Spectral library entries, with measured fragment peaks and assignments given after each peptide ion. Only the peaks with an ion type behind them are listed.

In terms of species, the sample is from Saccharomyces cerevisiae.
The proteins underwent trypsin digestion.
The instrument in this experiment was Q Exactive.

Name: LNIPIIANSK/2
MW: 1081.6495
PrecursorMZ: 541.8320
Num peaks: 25
84.081 13 imm K-NH3
86.097 75 imm L/I
129.102 10 y(1)-H2O
130.086 7 y(1)-NH3
147.113 12 y(1)
183.149 11 internal-IP-CO
199.180 2 internal-II-CO
200.139 13 a(2)
211.108 13 b(2)-NH3
211.144 14 internal-IP
227.175 4 internal-II
228.134 100 b(2)
234.144 2 y(2)
258.144 5 y(5)-NH3++
324.226 6 internal-IPI
341.218 4 b(3)
348.188 8 y(3)
371.726 9 y(7)++
395.262 4 internal-PIIA
419.224 12 y(4)
509.305 2 internal-PIIAN
532.308 15 y(5)
645.390 6 y(6)
742.445 63 y(7)
855.525 5 y(8)
Chance of being right: 0.99

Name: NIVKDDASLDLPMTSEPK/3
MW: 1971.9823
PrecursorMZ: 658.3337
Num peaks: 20
147.113 5 y(1)
173.128 4 internal-SL-CO
183.112 7 internal-SL-H2O
200.138 37 a(2)
201.122 15 internal-SL
228.133 18 b(2)
229.118 6 internal-LD
244.165 28 y(2)
327.201 6 b(3)
330.146 4 internal-PMT
355.193 4 y(3)-H2O
395.193 20 y(7)++
546.220 21 internal-PMTSE
561.286 21 y(5)
692.325 17 y(6)
789.376 100 y(7)
843.417 13 b(8)
902.459 5 y(8)
1017.496 6 y(9)
1071.529 31 b(10)
Chance of being right: 0.99

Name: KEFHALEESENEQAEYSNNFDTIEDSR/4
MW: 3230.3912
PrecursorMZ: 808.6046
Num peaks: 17
245.077 10 internal-ED
262.150 74 y(2)
377.178 7 y(3)
506.220 49 y(4)
542.273 8 b(4)
613.307 7 b(5)
619.299 24 y(5)
720.348 46 y(6)
726.393 6 b(6)
786.358 7 b(13)++
817.369 9 y(7)-H2O
835.375 100 y(7)
855.432 7 b(7)
982.448 22 y(8)
984.473 9 b(8)
1297.574 9 y(11)
1443.630 8 b(12)
Chance of being right: 0.99

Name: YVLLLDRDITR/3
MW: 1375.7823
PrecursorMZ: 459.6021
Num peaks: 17
136.075 100 imm Y
175.119 11 y(1)
185.165 5 internal-VL-CO
187.144 44 internal-IT-CO
199.180 12 internal-LL-CO
213.158 2 internal-VL
215.139 19 internal-IT
227.176 7 internal-LL
235.144 39 a(2)
263.138 9 b(2)
330.693 5 y(5)++
389.252 8 y(3)
444.747 4 y(7)++
501.290 11 y(8)++
557.832 52 y(9)++
607.363 11 y(10)++
871.465 6 y(7)-NH3
Chance of being right: 0.99

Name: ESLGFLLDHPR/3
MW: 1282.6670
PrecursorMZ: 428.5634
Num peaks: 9
110.071 32 imm H
120.081 100 imm F
175.118 17 y(1)
205.118 11 y(3)++
330.164 11 b(3)
409.228 38 y(3)
524.254 34 y(4)
637.336 62 y(5)
750.417 13 y(6)
Chance of being right: 0.99

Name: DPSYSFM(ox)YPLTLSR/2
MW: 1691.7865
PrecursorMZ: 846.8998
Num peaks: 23
120.081 64 imm F
136.075 50 imm Y
175.119 13 y(1)
185.091 39 a(2)
211.145 10 internal-PL
213.086 19 b(2)
215.137 13 internal-LT
282.108 83 b(3)-H2O
300.118 56 b(3)
375.233 12 y(3)
435.189 10 internal-PSYS
445.171 10 b(4)-H2O
550.217 10 b(5)
686.416 100 y(6)
849.479 75 y(7)
932.515 30 y(8)-CH4SO
996.514 40 y(8)
1079.585 19 y(9)-CH4SO
1143.584 18 y(9)
1166.612 97 y(10)-CH4SO
1230.627 77 y(10)
1393.660 14 y(11)
1480.723 18 y(12)
Chance of being right: 0.99